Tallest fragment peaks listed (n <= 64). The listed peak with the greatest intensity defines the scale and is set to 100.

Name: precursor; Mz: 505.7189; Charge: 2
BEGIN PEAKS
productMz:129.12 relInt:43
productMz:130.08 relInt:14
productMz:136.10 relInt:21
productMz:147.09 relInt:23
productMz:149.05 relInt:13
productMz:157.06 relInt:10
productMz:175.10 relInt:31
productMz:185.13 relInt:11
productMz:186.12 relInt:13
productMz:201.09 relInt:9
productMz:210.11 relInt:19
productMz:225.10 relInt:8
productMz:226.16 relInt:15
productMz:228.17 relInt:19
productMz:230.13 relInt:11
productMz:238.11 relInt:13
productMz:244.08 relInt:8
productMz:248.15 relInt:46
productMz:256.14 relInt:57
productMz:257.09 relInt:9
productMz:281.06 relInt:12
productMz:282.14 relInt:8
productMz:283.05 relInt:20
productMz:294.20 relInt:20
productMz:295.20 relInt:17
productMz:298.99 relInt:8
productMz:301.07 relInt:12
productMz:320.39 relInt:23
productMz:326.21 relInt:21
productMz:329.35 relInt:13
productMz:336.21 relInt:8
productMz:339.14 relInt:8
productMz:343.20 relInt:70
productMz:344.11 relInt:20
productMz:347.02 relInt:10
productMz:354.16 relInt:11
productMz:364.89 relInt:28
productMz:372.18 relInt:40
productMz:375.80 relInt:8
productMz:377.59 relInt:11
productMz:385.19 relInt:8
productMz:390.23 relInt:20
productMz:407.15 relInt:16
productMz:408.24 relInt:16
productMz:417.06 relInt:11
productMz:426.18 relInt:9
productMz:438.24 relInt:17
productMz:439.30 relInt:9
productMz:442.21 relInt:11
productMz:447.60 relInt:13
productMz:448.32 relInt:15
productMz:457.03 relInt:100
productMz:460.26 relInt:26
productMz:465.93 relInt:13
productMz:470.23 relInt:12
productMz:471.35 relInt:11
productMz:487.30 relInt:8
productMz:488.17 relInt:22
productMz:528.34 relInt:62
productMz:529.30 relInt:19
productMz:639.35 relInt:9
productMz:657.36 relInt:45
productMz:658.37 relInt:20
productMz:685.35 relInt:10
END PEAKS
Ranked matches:
* S[Phospho]DAEGKPAR (prob. 99%)
Formula: C37H64N13O18P
Calculated mass: 1009.4230 Da
Precursor error: +0.3 ppm
Matched intensity: 43%
Bonds covered: 5 of 8
Protein's organism: Mus musculus
Neutral mass: 1009.423 Da
Fragment assignments:
BEGIN PEAKS
productMz:129.12 relInt:43 assignment:?
productMz:130.08 relInt:14 assignment:?
productMz:136.10 relInt:21 assignment:?
productMz:147.09 relInt:23 assignment:?
productMz:149.05 relInt:13 assignment:?
productMz:157.06 relInt:10 assignment:y1-18
productMz:175.10 relInt:31 assignment:y1
productMz:185.13 relInt:11 assignment:b2-98
productMz:186.12 relInt:13 assignment:?
productMz:201.09 relInt:9 assignment:?
productMz:210.11 relInt:19 assignment:?
productMz:225.10 relInt:8 assignment:?
productMz:226.16 relInt:15 assignment:?
productMz:228.17 relInt:19 assignment:y2-18
productMz:230.13 relInt:11 assignment:?
productMz:238.11 relInt:13 assignment:?
productMz:244.08 relInt:8 assignment:?
productMz:248.15 relInt:46 assignment:?
productMz:256.14 relInt:57 assignment:b3-98
productMz:257.09 relInt:9 assignment:?
productMz:281.06 relInt:12 assignment:?
productMz:282.14 relInt:8 assignment:?
productMz:283.05 relInt:20 assignment:b2
productMz:294.20 relInt:20 assignment:?
productMz:295.20 relInt:17 assignment:?
productMz:298.99 relInt:8 assignment:?
productMz:301.07 relInt:12 assignment:?
productMz:320.39 relInt:23 assignment:?
productMz:326.21 relInt:21 assignment:?
productMz:329.35 relInt:13 assignment:y6^2+
productMz:336.21 relInt:8 assignment:?
productMz:339.14 relInt:8 assignment:?
productMz:343.20 relInt:70 assignment:y3
productMz:344.11 relInt:20 assignment:?
productMz:347.02 relInt:10 assignment:?
productMz:354.16 relInt:11 assignment:b3
productMz:364.89 relInt:28 assignment:y7^2+
productMz:372.18 relInt:40 assignment:?
productMz:375.80 relInt:8 assignment:?
productMz:377.59 relInt:11 assignment:?
productMz:385.19 relInt:8 assignment:b4-98
productMz:390.23 relInt:20 assignment:?
productMz:407.15 relInt:16 assignment:?
productMz:408.24 relInt:16 assignment:?
productMz:417.06 relInt:11 assignment:?
productMz:426.18 relInt:9 assignment:?
productMz:438.24 relInt:17 assignment:?
productMz:439.30 relInt:9 assignment:?
productMz:442.21 relInt:11 assignment:b5-98
productMz:447.60 relInt:13 assignment:?
productMz:448.32 relInt:15 assignment:?
productMz:457.03 relInt:100 assignment:precursor-98^2+
productMz:460.26 relInt:26 assignment:?
productMz:465.93 relInt:13 assignment:?
productMz:470.23 relInt:12 assignment:?
productMz:471.35 relInt:11 assignment:?
productMz:487.30 relInt:8 assignment:?
productMz:488.17 relInt:22 assignment:?
productMz:528.34 relInt:62 assignment:y5
productMz:529.30 relInt:19 assignment:y5 isotope
productMz:639.35 relInt:9 assignment:y6-18
productMz:657.36 relInt:45 assignment:y6
productMz:658.37 relInt:20 assignment:y6 isotope
productMz:685.35 relInt:10 assignment:?
END PEAKS

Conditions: Sample origin: Mus musculus. Data acquired on Orbitrap Fusion Lumos. Expect fragment mass errors of up to 0.5 m/z.